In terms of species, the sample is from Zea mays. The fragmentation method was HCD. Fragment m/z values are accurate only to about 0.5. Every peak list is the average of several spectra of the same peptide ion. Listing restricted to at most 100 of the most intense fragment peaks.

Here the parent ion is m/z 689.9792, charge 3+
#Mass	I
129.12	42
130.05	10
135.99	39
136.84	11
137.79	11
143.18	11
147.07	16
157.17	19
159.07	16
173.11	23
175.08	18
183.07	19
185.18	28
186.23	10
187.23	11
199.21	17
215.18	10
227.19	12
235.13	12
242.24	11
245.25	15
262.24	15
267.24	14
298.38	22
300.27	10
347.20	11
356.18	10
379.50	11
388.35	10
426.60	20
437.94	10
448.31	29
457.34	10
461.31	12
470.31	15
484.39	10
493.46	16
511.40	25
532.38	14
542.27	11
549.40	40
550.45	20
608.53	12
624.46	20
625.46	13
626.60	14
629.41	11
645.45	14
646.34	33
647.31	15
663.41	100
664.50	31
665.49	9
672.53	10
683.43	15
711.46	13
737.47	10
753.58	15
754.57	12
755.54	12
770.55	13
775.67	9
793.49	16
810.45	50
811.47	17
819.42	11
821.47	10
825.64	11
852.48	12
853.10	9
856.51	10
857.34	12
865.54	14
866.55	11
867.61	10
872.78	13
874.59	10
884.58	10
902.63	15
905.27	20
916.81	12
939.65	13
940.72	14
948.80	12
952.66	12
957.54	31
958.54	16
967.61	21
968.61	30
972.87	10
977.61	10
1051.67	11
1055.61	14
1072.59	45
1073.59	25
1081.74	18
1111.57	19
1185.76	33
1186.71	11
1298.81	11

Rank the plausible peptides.
1. GDSPM(ox)EHILDFFNTWSR - confident

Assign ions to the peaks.
| m/z | ion |
|---|---|
| 175.08 | y_1 |
| 262.24 | y_2 |
| 448.31 | y_3 |
| 549.40 | y_4 |
| 663.41 | y_5 |
| 810.45 | y_6 |
| 957.54 | y_7 |
| 1072.59 | y_8 |
| 1185.76 | y_9 |
| 1298.81 | y_10 |
| 856.51 | y_13^2 |
| 905.27 | y_14^2 |
| 948.80 | y_15^2 |
| 173.11 | b_2 |
| 1111.57 | b_10 |
| 157.17 | y_1-H2O |
| 245.25 | y_2-NH3 |
| 646.34 | y_5-NH3 |
| 159.07 | W immonium |
| 647.31 | y_5-NH3 13C |
| 664.50 | y_5 13C |
| 811.47 | y_6 13C |
| 958.54 | y_7 13C |
| 1073.59 | y_8 13C |
| 1186.71 | y_9 13C |

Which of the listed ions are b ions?
b2 and b10.

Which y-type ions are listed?
y1, y2, y3, y4, y5, y6, y7, y8, y9, y10, y13, y14 and y15.